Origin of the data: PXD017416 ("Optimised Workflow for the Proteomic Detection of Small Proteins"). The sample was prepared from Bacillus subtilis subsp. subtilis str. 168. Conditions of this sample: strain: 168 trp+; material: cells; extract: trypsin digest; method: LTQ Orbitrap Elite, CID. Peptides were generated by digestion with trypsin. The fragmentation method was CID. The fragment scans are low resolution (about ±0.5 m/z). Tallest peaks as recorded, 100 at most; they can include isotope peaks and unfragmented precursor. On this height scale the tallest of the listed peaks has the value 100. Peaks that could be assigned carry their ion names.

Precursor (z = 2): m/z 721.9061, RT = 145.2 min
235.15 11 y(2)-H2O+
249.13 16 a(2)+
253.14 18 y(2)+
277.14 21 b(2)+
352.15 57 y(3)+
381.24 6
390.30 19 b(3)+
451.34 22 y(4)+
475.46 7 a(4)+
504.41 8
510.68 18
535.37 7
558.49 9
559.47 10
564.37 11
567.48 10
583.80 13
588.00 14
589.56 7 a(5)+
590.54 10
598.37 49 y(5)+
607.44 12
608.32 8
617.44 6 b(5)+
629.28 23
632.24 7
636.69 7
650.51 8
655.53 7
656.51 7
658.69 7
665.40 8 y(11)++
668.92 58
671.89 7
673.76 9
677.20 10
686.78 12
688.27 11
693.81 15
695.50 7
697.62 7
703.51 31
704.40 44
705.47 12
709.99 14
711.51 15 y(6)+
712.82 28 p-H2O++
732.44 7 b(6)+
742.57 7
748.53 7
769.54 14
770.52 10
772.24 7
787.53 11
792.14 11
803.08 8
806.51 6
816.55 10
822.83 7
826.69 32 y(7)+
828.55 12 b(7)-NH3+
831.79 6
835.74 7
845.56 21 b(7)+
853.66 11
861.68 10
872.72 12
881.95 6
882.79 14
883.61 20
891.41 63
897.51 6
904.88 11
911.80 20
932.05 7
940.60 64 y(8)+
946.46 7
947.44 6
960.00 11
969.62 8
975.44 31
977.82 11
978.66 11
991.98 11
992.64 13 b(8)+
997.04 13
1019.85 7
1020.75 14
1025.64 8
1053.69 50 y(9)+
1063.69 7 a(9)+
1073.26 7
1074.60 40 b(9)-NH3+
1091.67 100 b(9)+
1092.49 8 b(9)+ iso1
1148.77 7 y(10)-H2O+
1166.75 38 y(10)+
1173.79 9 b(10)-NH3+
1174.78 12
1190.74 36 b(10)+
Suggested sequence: IYILNDLFVVPH, probability 0.99
Share of listed intensity explained: 45%; Bond coverage: 10 of 11; Protein match: Uncharacterized N-acetyltransferase YhfO (yhfO, O07614); Specificity: one end was not made by the enzyme; Stretches of unproven order: P11-H12